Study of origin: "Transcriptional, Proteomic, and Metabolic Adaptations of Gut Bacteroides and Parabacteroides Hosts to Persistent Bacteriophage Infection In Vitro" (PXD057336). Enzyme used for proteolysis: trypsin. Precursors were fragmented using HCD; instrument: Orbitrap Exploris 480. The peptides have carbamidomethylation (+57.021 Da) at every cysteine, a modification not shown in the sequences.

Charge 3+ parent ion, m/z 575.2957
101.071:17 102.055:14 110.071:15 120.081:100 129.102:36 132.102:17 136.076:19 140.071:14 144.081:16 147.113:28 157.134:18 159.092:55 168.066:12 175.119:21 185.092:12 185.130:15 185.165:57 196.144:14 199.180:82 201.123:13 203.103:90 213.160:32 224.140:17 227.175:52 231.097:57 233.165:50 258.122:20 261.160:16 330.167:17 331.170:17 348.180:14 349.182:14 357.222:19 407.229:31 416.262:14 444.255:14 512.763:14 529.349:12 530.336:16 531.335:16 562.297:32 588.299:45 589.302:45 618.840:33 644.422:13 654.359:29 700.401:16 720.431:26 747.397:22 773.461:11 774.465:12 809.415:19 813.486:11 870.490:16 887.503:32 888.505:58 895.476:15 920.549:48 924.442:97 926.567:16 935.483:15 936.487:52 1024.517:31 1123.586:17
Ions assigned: y1+ (175.119) | y3+ (416.262) | y4+ (529.349) | y7+ (895.476) | y8+ (1024.517) | y8++ (512.763) | y9+ (1123.586) | y9++ (562.297) | y10++ (618.840) | y11++ (654.359) | y12++ (747.397) | b2+ (231.097) | a2+ (203.103) | immonium Q (101.071) | immonium E (102.055) | immonium H (110.071) | immonium W (159.092)
First choice: TEWALVEDNHLIQR, 99%
Modifications: none
Elemental formula: C76H118N22O24
Precursor mass error: -2.1 ppm
Bonds covered: 9 of 13
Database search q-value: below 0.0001
Order taken from the database: T1-E2, D8-H10, I12-Q13